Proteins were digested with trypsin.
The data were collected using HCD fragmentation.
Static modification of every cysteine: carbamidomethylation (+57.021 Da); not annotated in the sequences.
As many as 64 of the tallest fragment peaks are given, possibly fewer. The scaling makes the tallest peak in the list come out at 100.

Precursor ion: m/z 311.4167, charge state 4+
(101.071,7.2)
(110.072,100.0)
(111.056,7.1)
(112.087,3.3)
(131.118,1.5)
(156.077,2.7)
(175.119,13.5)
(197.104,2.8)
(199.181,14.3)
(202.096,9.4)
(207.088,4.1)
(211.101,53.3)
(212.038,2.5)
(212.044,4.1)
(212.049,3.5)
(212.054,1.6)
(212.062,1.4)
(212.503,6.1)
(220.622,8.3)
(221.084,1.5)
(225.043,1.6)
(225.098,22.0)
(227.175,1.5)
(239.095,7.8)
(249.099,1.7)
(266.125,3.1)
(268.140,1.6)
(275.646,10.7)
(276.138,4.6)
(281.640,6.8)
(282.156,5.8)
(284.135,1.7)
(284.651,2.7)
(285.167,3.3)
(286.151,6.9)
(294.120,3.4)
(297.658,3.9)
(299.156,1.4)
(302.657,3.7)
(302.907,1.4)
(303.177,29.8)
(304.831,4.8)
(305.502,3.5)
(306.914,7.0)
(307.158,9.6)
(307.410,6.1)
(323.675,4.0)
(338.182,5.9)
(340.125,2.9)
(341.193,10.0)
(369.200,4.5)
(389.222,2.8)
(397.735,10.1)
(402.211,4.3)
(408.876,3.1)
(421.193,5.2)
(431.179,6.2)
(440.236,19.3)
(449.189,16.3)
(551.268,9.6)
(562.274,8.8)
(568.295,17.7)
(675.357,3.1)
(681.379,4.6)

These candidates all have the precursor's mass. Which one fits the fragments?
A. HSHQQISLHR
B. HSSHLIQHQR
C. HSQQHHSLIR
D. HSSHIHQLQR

B, peptide HSSHLIQHQR.

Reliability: secure
Fragment annotation:
- 101.071: imm Q
- 110.072: imm H
- 112.087: imm R-NH3
- 175.119: y1+
- 197.104: a2+
- 199.181: int. LI-CO
- 207.088: b2-H2O+
- 220.622: y3++
- 225.098: b2+
- 227.175: int. LI
- 266.125: int. QH
- 276.138: y4-NH3++
- 281.640: b5++
- 284.135: a3+
- 284.651: y4++
- 285.167: y2-H2O+
- 286.151: y2-NH3+
- 294.120: b3-H2O+
- 303.177: y2+
- 306.914: p-H2O++++
- 307.158: p-NH3++++
- 307.410: p-NH3++++ isotope
- 338.182: b6++
- 341.193: y5++
- 369.200: y9+++
- 389.222: y6-NH3++
- 397.735: y6++
- 402.211: b7++
- 421.193: a4+
- 431.179: b4-H2O+
- 440.236: y3+
- 449.189: b4+
- 551.268: y4-NH3+
- 562.274: b5+
- 568.295: y4+
- 675.357: b6+
- 681.379: y5+